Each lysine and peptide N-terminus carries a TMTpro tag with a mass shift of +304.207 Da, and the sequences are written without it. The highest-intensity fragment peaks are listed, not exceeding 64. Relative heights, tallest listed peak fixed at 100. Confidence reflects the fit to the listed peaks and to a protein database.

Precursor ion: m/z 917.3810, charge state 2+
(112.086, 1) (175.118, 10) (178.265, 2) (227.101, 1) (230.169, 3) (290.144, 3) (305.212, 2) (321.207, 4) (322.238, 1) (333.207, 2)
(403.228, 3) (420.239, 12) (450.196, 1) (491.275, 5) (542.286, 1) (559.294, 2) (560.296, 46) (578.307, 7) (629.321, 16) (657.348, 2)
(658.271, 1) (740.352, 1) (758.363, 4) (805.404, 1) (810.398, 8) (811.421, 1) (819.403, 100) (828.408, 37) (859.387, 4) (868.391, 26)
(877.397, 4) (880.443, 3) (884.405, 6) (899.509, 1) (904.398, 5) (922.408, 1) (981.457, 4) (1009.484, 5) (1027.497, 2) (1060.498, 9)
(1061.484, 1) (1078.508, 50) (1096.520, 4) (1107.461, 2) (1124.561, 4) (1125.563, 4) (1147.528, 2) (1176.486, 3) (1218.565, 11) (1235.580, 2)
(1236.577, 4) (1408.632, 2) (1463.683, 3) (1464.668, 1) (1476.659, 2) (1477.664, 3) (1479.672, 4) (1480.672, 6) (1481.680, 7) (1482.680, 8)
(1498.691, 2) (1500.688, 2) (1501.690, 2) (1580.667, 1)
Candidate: DAS(ph)PPGS(ph)EPEIDR
Est. probability: 0.99
Calculated mass: 1832.7555 Da
Precursor error: -4.4 ppm
Explained intensity: 42%
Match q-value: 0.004
Neutral mass: 1832.747 Da
Residues the ladder does not order: P4-S7, P9-E10
Assigned peaks: 112.086 immonium R-NH3; 175.118 y1; 227.101 EP internal; 290.144 y2; 305.212 tag ion; 403.228 y3; 420.239 b1; 491.275 b2; 560.296 b3-H3PO4; 629.321 y5; 657.348 b4-H3PO4; 658.271 b3; 740.352 y6-H2O; 758.363 y6; 811.421 b6-H3PO4; 868.391 p-H3PO4++; 884.405 y8-H3PO4; 981.457 y9-H3PO4; 1078.508 y10-H3PO4; 1107.461 b8-H3PO4; 1176.486 y10

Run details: Conditions of this sample: fraction: 5. The protease used was trypsin. Peptide fragmentation: HCD.